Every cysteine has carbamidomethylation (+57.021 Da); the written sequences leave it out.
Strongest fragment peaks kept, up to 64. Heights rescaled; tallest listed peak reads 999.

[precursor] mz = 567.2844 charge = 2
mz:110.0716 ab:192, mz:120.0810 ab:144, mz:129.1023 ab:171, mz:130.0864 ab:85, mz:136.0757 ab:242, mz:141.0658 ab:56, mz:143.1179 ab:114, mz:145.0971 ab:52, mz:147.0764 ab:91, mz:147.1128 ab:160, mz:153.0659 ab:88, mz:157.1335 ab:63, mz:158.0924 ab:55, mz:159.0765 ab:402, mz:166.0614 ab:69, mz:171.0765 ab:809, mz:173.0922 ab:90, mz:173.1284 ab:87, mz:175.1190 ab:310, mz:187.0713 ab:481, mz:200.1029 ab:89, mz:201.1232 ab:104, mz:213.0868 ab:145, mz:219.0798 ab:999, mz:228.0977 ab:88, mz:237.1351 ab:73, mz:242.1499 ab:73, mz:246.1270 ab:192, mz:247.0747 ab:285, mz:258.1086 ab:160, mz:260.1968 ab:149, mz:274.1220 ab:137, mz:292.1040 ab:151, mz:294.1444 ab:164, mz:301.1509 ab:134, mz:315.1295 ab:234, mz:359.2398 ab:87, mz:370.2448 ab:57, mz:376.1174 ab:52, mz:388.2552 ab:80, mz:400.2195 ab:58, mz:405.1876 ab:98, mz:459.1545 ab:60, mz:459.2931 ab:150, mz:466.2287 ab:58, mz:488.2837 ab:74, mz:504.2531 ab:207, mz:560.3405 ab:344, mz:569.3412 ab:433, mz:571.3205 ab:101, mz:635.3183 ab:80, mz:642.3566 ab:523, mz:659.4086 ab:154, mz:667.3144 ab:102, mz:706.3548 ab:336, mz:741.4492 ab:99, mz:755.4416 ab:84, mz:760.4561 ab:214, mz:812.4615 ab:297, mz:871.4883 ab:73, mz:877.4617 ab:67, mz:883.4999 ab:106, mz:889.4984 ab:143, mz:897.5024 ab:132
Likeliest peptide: DAAGIAM[Oxidation]EAIR - 0.99
Modified residues: oxidation on M7
Calculated mass: 1132.5547 Da
Intensity explained: 30%
Neutral mass: 1132.554 Da
Annotation: 158.0924 is y1-NH3 | 159.0765 is a2 | 175.1190 is y1 | 187.0713 is b2 | 258.1086 is b3 | 315.1295 is b4 | 359.2398 is y3 | 488.2837 is y4 | 571.3205 is y5-CH4SO | 635.3183 is y5 | 642.3566 is y6-CH4SO | 706.3548 is y6 | 755.4416 is y7-CH4SO | 812.4615 is y8-CH4SO | 883.4999 is y9-CH4SO

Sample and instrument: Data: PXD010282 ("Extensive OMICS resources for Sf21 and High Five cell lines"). Species listed for the study: Spodoptera frugiperda and Trichoplusia ni. Sample conditions: strain: Sf21; material: cells; extract: tryptic peptides, high pH reversed-phase prefractionated; method: MaxQuant Andromeda peak list, HCD FTMS. For digestion, trypsin was used. Where isotope peaks gave a fragment's charge, it was converted to its singly charged m/z.